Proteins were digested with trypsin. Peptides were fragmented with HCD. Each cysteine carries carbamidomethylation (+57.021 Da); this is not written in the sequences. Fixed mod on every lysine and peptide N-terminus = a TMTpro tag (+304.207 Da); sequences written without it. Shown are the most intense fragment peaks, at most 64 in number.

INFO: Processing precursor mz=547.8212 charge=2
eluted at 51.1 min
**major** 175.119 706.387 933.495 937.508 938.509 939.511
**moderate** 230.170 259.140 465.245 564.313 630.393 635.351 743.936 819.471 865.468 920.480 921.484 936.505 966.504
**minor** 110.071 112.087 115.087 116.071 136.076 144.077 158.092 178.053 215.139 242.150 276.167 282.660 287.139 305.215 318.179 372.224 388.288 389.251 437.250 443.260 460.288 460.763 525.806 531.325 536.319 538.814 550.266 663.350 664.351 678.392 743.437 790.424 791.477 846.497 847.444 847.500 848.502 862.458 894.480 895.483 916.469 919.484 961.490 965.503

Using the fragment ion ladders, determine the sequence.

The precursor appears at m/z 547.8212 with charge 2+; its neutral mass is 1093.628 Da.

y ions read from the C-terminal end; the starting point is water plus a proton (19.018):
y1 175.119: +156.101 = R
y2 276.167: +101.048 = T
y3 389.251: +113.084 = L/I
y4 460.288: +71.037 = A
y5 531.325: +71.037 = A
y6 630.393: +99.068 = V
Intact peptide (MH+) less the final y ion: 464.24 = C(+57.02) with the terminal +304.21

For the b series, read from the N-terminus and start from a proton (1.007):
b1 465.245: +464.238 = C(+57.02) with the terminal +304.21
b2 564.313: +99.068 = V
b3 635.351: +71.038 = A
b4 706.387: +71.036 = A
b5 819.471: +113.084 = L/I
Taking water and the last b ion from MH+ leaves 257.15 = a gap that could be R + T

The assignment is CVAALTR, and calculation gives its mass as 1093.624 Da. Telling L from I takes more than these masses.

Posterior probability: 0.99
Fragment matches: [(112.087, "immonium R-NH3"), (158.092, "y(1)-NH3"), (175.119, "y(1)"), (242.150, "VAA internal"), (259.140, "y(2)-NH3"), (276.167, "y(2)"), (305.215, "cleaved tag"), (372.224, "y(3)-NH3"), (389.251, "y(3)"), (437.250, "a(1)"), (443.260, "y(4)-NH3"), (460.288, "y(4)"), (465.245, "b(1)"), (531.325, "y(5)"), (536.319, "a(2)"), (538.814, "p-H2O++"), (564.313, "b(2)"), (630.393, "y(6)"), (635.351, "b(3)"), (678.392, "a(4)"), (706.387, "b(4)"), (791.477, "a(5)"), (819.471, "b(5)")]